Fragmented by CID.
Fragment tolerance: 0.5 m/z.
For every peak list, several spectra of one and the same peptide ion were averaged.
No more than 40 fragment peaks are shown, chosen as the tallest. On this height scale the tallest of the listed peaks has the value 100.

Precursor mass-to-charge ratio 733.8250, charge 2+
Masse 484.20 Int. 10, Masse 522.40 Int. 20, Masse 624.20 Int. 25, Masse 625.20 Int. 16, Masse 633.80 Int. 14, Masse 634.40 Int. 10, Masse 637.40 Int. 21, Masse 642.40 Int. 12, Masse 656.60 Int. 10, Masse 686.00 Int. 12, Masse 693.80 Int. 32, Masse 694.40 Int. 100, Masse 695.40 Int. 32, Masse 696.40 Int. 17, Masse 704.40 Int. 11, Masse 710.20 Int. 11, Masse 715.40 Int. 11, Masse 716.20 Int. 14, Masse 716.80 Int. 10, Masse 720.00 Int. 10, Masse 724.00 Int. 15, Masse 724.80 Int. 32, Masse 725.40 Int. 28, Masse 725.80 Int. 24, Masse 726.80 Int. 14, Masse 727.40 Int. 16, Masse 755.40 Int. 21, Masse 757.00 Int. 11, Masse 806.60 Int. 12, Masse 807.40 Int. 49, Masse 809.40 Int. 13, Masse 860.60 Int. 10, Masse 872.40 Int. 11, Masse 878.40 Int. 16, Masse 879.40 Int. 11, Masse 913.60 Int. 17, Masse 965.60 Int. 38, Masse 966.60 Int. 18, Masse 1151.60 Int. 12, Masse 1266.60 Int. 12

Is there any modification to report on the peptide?
No modification to report.

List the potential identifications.
SIDGESALGDTMDR (0.99)

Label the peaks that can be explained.
484.20 → b5-H2O
522.40 → y4
633.80 → y12 2+
637.40 → y5
642.40 → b7-H2O
694.40 → y6
695.40 → y6 isotope
724.80 → p-H2O 2+
755.40 → b8-H2O
807.40 → y7
878.40 → y8
879.40 → y8 isotope
965.60 → y9
966.60 → y9 isotope
1151.60 → y11
1266.60 → y12

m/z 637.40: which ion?
The peak at m/z 637.40 belongs to y5, i.e. the last 5 residues (DTMDR), charge 1+.

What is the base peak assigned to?
You are looking at y6 at m/z 694.40, which corresponds to the last 6 residues (GDTMDR), charge 1+.